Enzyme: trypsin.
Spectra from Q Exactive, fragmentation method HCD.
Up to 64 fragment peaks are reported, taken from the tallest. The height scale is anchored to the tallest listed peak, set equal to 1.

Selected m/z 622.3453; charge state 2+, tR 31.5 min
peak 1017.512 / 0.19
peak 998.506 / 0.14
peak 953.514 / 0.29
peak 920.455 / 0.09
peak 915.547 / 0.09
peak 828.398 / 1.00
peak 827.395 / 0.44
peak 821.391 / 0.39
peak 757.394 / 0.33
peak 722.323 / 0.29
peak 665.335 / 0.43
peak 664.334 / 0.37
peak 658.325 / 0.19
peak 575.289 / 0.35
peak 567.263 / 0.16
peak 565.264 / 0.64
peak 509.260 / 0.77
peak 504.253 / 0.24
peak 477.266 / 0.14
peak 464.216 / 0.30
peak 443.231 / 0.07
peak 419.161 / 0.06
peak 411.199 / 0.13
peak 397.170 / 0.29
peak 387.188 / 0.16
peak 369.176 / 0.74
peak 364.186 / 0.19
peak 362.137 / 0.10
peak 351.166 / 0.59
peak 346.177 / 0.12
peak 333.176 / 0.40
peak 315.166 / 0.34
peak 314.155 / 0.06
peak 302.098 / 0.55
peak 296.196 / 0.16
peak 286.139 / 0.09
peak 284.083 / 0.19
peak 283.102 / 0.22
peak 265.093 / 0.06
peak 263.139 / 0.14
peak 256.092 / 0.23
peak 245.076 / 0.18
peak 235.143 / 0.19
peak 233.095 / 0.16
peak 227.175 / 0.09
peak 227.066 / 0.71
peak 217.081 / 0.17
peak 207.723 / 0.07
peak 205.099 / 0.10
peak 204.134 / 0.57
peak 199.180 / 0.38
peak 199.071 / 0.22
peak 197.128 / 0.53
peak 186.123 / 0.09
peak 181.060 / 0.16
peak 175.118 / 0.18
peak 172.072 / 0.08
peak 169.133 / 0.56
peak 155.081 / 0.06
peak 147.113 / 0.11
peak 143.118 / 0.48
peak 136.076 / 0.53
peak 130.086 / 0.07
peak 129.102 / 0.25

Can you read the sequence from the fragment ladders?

The precursor ion at m/z 622.3453 carries charge 2+, so its neutral mass is 1242.676 Da.

y series from the C-terminal end, starting value H2O + H+ (19.018):
y1 175.118: +156.100 = R
y ion 504.253: +329.135 = a stretch that the mass alone does not identify
y ion 575.289: +71.036 = A
y ion 722.323: +147.034 = M(+15.99)
y ion 821.391: +99.068 = V
y ion 920.455: +99.064 = V
y ion 1017.512: +97.057 = P
Remaining mass between the last y ion and MH+: 226.17 = tentatively L/I + L/I

Together the steps give [226.17]PVVM[Oxidation]A[329.135]R, with each open stretch written as its mass.

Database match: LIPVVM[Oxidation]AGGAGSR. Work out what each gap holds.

Gap 226.17 -> LI (226.168)
Gap 329.135 -> GGAGS (329.134)
Total: 1242.675 Da calculated, 1242.676 Da from the precursor.

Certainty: 99%
Peak identities: y11^2+ = 509.260, y9 = 821.391, a2 = 199.180, y7 = 575.289, y9-CH4SO = 757.394, y11-CH4SO = 953.514, y8 = 722.323, y6 = 504.253, y11 = 1017.512, y8-CH4SO = 658.325, y1 = 175.118, y9^2+ = 411.199, y10 = 920.455, b2 = 227.175